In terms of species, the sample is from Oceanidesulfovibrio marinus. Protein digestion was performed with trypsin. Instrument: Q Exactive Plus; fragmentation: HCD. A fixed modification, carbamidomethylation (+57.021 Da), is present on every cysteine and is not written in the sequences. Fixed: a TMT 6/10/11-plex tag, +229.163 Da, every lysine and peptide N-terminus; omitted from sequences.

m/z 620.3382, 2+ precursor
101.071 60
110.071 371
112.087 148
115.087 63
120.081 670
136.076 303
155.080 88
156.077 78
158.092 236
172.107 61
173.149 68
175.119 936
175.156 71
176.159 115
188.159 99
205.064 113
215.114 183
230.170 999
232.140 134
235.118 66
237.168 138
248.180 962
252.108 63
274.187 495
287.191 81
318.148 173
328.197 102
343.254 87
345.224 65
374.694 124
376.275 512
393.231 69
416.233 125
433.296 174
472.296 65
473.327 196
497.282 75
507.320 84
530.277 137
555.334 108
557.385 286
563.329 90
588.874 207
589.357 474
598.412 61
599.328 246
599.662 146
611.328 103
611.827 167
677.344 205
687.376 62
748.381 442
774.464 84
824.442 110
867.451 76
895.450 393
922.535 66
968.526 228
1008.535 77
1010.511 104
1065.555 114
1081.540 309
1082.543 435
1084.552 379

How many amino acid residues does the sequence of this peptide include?
Residue count: 9.

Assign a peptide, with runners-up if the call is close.
* GENFAFIGR, probability 0.99

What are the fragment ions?
175.119,y1
232.140,y2
345.224,y3
563.329,y5
824.442,y7
287.191,b1
416.233,b2
530.277,b3
677.344,b4
748.381,b5
895.450,b6
1008.535,b7
1065.555,b8
158.092,y1-NH3
215.114,y2-NH3
328.197,y3-NH3
867.451,a6
611.328,prec-H2O++
611.827,prec-NH3++
112.087,immonium R-NH3
120.081,immonium F
230.170,cleaved tag

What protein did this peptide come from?
ABC transporter domain-containing protein (DQK91_05370, A0A6P1ZLV0), residues 56 to 64.

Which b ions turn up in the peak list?
b1, b2, b3, b4, b5, b6, b7 and b8.